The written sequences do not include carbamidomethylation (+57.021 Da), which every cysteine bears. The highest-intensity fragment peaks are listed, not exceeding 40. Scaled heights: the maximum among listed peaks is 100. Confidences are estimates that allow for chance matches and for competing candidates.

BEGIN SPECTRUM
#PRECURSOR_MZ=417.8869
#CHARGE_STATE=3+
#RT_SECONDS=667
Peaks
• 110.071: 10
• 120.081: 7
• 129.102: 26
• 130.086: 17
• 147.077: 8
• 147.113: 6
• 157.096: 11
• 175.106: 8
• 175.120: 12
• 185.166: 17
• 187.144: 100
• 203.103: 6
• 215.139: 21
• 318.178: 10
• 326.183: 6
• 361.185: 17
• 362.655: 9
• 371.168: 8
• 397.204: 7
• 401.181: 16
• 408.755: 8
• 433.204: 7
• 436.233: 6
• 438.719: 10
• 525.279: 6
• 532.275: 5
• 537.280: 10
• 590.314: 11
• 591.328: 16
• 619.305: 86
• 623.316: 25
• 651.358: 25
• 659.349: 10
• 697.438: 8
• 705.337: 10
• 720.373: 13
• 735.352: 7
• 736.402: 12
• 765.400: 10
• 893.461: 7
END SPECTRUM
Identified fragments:
ion	m/z
y1 +R	175.120
y5	651.358
y5++	326.183
y6 +N	765.400
y7 +Q	893.461
y9++ +GV	525.279
b2 +TT	203.103
y4-NH3	537.280
y7-NH3++	438.719
a2	175.106
imm(H)	110.071
Call: TTGVQNPHIER [0.99]
Mods: none; Formula: C52H86N18O18; Calculated mass: 1250.6367 Da; Matched intensity: 18%; Protein's organism: Mus musculus; Observed mass: 1250.639 Da; Cleavage: one end was not made by the enzyme; Residues the ladder does not order: G3-V4, P7-E10

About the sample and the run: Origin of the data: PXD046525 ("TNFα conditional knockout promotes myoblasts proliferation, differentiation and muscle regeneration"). Biological source: Mus musculus. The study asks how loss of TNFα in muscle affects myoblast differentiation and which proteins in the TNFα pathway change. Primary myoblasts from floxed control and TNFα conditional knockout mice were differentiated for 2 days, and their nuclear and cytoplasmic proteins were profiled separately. Sample conditions: material: primary myoblasts; genotype: floxed control (Tnf flox); time: 2 days differentiation; extract: cytoplasmic protein fraction. The enzyme used for digestion was trypsin. Instrument: Orbitrap Exploris 480 (fragmentation by HCD).